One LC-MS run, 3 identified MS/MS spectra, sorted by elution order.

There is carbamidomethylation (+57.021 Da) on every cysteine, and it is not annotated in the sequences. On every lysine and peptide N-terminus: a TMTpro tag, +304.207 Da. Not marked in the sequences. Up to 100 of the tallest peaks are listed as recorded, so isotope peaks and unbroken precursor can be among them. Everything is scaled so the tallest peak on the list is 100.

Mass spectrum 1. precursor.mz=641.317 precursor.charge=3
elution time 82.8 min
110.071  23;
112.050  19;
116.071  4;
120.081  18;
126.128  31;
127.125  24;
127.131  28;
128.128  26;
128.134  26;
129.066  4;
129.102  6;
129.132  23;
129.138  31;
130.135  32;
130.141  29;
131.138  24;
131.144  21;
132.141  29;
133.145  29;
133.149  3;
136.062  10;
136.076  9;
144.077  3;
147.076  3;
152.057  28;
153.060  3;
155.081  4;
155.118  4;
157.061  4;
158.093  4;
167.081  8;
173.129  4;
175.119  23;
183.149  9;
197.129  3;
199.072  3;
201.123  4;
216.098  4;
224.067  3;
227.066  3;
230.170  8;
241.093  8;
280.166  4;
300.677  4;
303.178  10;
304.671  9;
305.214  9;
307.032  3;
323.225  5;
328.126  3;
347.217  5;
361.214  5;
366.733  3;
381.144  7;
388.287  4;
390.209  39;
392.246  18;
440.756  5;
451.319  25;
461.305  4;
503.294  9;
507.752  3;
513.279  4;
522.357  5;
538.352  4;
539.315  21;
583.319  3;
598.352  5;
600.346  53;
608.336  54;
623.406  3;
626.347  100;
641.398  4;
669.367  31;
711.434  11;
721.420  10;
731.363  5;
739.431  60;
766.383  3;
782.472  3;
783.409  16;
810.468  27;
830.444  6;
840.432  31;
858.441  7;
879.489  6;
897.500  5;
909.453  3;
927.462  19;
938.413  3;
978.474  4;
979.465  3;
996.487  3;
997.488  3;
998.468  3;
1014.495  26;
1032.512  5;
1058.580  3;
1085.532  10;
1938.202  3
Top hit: SFSLASSGNS(ph)PISQR
Match confidence: 99%
Peak identities: {"175.12": "y1+ +R", "303.18": "y2+ +Q", "390.21": "y3+ +S", "503.29": "y4+ +I", "600.35": "y5+ +P", "300.68": "y5++", "938.41": "y8+ +GNS(ph)", "392.25": "b1+ +S", "539.32": "b2+ +F", "626.35": "b3+ +S", "739.43": "b4+ +L", "810.47": "b5+ +A", "897.50": "b6+ +S", "158.09": "y1-NH3+", "583.32": "y5-NH3+", "669.37": "y6-H3PO4+", "783.41": "y7-H3PO4+", "840.43": "y8-H3PO4+", "927.46": "y9-H3PO4+", "1014.50": "y10-H3PO4+", "507.75": "y10-H3PO4++", "1085.53": "y11-H3PO4+", "608.34": "b3-H2O+", "721.42": "b4-H2O+", "879.49": "b6-H2O+", "598.35": "a3+", "711.43": "a4+", "782.47": "a5+", "173.13": "SL-CO internal", "201.12": "SL internal", "216.10": "SQ internal", "120.08": "imm F", "305.21": "intact tag", "126.13": "reporter", "127.13": "reporter", "127.13": "reporter", "128.13": "reporter", "128.13": "reporter", "129.13": "reporter", "129.14": "reporter", "130.14": "reporter", "130.14": "reporter", "131.14": "reporter", "131.14": "reporter", "132.14": "reporter", "133.15": "reporter", "133.15": "reporter"}

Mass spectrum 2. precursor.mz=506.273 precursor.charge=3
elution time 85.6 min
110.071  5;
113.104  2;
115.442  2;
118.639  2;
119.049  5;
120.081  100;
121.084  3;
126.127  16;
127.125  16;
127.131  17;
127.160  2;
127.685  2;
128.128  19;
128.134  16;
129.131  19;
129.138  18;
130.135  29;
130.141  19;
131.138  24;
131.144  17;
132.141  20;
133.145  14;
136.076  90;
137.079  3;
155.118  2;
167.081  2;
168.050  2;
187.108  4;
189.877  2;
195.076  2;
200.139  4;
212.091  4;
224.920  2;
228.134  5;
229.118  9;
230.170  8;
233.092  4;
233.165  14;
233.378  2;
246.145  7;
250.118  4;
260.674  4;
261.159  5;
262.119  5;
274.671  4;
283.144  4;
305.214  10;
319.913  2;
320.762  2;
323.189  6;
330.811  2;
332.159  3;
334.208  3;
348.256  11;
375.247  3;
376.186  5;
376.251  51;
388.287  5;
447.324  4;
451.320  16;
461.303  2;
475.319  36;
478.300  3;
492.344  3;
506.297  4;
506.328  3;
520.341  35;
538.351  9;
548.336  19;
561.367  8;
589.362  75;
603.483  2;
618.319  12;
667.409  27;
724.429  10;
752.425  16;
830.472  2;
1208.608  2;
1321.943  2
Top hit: AVNYFS(ph)K
Match confidence: 99%
Peak identities: {"451.32": "y1+ +K", "618.32": "y2+ +S(ph)", "376.25": "b1+ +A", "475.32": "b2+ +V", "589.36": "b3+ +N", "752.43": "b4+ +Y", "520.34": "y2-H3PO4+", "260.67": "y2-H3PO4++", "667.41": "y3-H3PO4+", "334.21": "y3-H3PO4++", "830.47": "y4-H3PO4+", "348.26": "a1+", "447.32": "a2+", "561.37": "a3+", "724.43": "a4+", "120.08": "imm F", "136.08": "imm Y", "305.21": "intact tag", "126.13": "reporter", "127.13": "reporter", "127.13": "reporter", "128.13": "reporter", "128.13": "reporter", "129.13": "reporter", "129.14": "reporter", "130.14": "reporter", "130.14": "reporter", "131.14": "reporter", "131.14": "reporter", "132.14": "reporter", "133.15": "reporter", "121.08": "imm F isotope", "137.08": "imm Y isotope"}

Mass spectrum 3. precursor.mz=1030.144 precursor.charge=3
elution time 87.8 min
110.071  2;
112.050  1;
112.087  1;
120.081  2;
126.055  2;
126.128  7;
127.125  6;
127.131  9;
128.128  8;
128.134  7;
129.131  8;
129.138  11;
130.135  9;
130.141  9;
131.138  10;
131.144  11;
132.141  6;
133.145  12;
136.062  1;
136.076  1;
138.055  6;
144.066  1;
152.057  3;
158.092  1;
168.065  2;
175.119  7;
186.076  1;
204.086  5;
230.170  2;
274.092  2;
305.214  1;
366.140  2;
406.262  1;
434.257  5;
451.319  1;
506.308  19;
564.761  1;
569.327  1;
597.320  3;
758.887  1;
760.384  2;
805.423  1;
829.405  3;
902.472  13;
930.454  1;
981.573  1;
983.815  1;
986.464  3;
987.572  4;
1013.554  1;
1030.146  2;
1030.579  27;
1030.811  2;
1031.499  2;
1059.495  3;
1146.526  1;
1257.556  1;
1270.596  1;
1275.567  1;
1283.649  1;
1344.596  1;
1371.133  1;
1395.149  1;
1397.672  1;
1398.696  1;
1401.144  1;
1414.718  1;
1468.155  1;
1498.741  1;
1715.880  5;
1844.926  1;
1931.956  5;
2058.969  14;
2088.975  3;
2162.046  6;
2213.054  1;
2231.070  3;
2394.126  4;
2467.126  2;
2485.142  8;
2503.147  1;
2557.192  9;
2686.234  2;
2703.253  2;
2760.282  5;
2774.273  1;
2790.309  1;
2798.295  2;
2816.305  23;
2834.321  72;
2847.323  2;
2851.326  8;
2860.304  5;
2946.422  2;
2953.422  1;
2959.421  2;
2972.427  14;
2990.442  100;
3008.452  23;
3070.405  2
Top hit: EYYS(ph)TESESLTNGGQRPPSDAFLR
Match confidence: 90%
Lower-ranked matches: EYYST(ph)ESESLTNGGQRPPSDAFLR (5%)
Too few site-determining ions to place the modification firmly.
Peak identities, taking the likeliest candidate: {"175.12": "y1+ +R", "506.31": "y4+ +AFL", "805.42": "y7+ +PSD", "902.47": "y8+ +P", "1414.72": "y13+", "1715.88": "y16+ +SLT", "1844.93": "y17+ +E", "1931.96": "y18+ +S", "2162.05": "y20+ +TE", "434.26": "b1+ +E", "597.32": "b2+ +Y", "760.38": "b3+ +Y", "158.09": "y1-NH3+", "1283.65": "y12-NH3+", "1498.74": "y14-NH3+", "2231.07": "y21-H3PO4+", "2394.13": "y22-H3PO4+", "2557.19": "y23-H3PO4+", "829.41": "b4-H3PO4+", "930.45": "b5-H3PO4+", "1059.50": "b6-H3PO4+", "1146.53": "b7-H3PO4+", "1275.57": "b8-H3PO4+", "2088.98": "b16-H3PO4+", "2485.14": "b20-H3PO4+", "2703.25": "b22-H3PO4+", "406.26": "a1+", "569.33": "a2+", "1030.15": "precursor+++", "112.09": "imm R-NH3", "120.08": "imm F", "136.08": "imm Y", "305.21": "intact tag", "126.13": "reporter", "127.13": "reporter", "127.13": "reporter", "128.13": "reporter", "128.13": "reporter", "129.13": "reporter", "129.14": "reporter", "130.14": "reporter", "130.14": "reporter", "131.14": "reporter", "131.14": "reporter", "132.14": "reporter", "133.15": "reporter"}

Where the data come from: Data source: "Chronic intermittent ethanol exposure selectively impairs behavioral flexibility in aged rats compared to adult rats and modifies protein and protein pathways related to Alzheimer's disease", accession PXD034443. Species sampled: Rattus norvegicus. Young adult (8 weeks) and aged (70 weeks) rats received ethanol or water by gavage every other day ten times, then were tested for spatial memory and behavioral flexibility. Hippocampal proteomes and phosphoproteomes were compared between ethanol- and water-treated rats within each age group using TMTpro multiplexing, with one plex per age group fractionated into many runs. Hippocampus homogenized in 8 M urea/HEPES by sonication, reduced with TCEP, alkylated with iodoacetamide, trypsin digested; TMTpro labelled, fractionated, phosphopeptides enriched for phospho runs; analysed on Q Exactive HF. Recorded for this sample: material: hippocampus; time: young adult (8 weeks old at start); extract: phosphopeptide enrichment; tmt mix: ethanol gavage and water gavage rats; fraction: 10. The digest was prepared with trypsin. Instrument of acquisition: Q Exactive HF.